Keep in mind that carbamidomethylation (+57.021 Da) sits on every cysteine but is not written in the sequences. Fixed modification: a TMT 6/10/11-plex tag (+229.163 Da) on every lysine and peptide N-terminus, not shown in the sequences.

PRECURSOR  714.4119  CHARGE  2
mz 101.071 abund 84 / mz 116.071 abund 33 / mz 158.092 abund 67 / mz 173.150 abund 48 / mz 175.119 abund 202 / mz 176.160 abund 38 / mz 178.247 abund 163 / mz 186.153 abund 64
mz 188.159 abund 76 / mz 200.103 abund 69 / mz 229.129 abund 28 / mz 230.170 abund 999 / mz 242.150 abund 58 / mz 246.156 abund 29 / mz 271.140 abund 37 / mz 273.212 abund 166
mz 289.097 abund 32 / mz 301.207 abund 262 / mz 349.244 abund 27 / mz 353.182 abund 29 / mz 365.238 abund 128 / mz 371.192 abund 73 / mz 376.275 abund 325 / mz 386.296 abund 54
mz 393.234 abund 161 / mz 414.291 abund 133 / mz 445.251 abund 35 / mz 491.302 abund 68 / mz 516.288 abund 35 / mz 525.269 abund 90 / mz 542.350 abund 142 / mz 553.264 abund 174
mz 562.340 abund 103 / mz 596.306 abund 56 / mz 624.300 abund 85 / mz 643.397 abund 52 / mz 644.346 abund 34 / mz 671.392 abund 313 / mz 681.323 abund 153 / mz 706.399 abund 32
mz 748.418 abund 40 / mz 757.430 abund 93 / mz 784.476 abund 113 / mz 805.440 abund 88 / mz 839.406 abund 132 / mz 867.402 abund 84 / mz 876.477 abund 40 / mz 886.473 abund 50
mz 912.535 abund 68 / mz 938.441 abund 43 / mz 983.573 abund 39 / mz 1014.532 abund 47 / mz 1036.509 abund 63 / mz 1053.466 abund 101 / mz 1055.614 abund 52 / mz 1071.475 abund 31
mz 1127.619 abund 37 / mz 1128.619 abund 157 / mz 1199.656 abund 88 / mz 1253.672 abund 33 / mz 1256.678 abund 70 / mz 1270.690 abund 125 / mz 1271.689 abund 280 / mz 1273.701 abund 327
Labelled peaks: 175.119 y1 +R; 246.156 y2 +A; 445.251 y4 +AQ; 516.288 y5 +A; 644.346 y6 +Q; 757.430 y7 +L; 886.473 y8 +E; 1014.532 y9 +Q; 1127.619 y10 +L; 301.207 b1 +A; 414.291 b2 +L; 542.350 b3 +Q; 671.392 b4 +E; 784.476 b5 +L; 912.535 b6 +Q; 983.573 b7 +A; 158.092 y1-NH3; 229.129 y2-NH3; 273.212 a1; 386.296 a2; 643.397 a4; 271.140 internal-QAA; 353.182 internal-LQE-H2O; 371.192 internal-LQE; 101.071 immonium Q; 230.170 tag ion
Peptide: ALQELQAAQAR
ID confidence: 0.99
Elemental formula: C58[13C]4H107N18[15N]O19
Mass error: -0.2 ppm
Matched intensity: 46%
Bond coverage: 9 of 10
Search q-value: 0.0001
Protein's organism: Homo sapiens
Precursor neutral mass: 1426.809 Da

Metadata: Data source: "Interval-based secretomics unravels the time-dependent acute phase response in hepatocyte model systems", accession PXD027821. Organism of origin: Homo sapiens. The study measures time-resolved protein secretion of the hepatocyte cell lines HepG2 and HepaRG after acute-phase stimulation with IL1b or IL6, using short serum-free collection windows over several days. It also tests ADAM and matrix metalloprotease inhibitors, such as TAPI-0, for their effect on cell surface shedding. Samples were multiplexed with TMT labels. Recorded for this sample: material: secretome (cell culture supernatant). The digest was prepared with trypsin. Acquisition was done on Q Exactive.